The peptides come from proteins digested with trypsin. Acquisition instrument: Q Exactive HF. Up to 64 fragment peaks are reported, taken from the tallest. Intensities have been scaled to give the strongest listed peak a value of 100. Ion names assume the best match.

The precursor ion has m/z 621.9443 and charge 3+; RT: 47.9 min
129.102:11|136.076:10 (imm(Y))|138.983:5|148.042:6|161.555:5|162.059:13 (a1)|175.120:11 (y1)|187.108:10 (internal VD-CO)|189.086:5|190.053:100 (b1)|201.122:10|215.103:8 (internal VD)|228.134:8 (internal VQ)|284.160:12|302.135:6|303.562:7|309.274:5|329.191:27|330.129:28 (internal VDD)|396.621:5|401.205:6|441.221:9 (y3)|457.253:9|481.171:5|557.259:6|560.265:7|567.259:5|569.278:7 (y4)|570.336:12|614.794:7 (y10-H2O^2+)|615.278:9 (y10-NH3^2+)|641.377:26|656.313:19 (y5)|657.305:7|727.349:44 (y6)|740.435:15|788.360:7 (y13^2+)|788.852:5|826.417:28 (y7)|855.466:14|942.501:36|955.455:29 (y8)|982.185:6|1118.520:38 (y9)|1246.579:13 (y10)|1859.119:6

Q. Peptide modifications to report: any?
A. The answer is yes: acetylation on the N-terminus and oxidation on M1.

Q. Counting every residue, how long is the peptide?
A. Length: 15 residues.

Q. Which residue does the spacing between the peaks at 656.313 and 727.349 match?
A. Observed difference: 71.036. Matching residue: alanine (A). Residue mass: 71.037.

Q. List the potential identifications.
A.
* (+42.01)-M(+15.99)VDDVQYEVASQHER	0.99

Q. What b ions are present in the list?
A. b1.

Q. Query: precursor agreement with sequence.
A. Referenced to the computed m/z of 621.9441, the error is +0.3 ppm.

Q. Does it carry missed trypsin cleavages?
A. No, none.